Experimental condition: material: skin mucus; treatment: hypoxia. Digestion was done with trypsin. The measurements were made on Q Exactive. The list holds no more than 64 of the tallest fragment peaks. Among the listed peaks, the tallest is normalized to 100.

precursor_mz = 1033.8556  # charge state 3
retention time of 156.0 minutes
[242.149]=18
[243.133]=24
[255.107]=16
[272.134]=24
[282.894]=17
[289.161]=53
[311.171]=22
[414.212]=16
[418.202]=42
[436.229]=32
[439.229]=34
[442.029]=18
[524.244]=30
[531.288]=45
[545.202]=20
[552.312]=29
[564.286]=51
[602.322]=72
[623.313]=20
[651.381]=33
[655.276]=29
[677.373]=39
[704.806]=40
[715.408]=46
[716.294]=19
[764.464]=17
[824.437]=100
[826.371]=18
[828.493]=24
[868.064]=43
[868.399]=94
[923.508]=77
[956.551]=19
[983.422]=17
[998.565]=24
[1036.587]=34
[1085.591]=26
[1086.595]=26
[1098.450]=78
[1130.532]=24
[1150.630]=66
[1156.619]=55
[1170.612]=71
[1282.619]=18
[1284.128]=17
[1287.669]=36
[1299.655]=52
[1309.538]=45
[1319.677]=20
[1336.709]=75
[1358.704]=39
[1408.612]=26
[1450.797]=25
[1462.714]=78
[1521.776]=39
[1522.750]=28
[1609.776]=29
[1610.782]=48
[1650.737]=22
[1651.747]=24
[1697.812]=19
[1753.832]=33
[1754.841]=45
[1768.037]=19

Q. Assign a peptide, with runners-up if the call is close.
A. DASHLVNMDDPNVLEIWNLVFIQFNR (prob. 90%)

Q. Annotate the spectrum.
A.
m/z 289.161: y2 +NR
m/z 436.229: y3 +F
m/z 564.286: y4 +Q
m/z 677.373: y5 +I
m/z 824.437: y6 +F
m/z 923.508: y7 +V
m/z 1036.587: y8 +L
m/z 1150.630: y9 +N
m/z 1336.709: y10 +W
m/z 524.244: b5
m/z 623.313: b6 +V
m/z 868.399: b8 +NM
m/z 983.422: b9 +D
m/z 1098.450: b10 +D
m/z 1309.538: b12 +PN
m/z 655.276: b12^2
m/z 1408.612: b13 +V
m/z 704.806: b13^2
m/z 1650.737: b15 +LE
m/z 272.134: y2-NH3
m/z 1319.677: y10-NH3
m/z 242.149: internal-IQ
m/z 243.133: internal-LE
m/z 311.171: internal-PNV
m/z 414.212: internal-IWN
m/z 1651.747: b15 13C

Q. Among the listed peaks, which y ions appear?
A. y2, y3, y4, y5, y6, y7, y8, y9 and y10.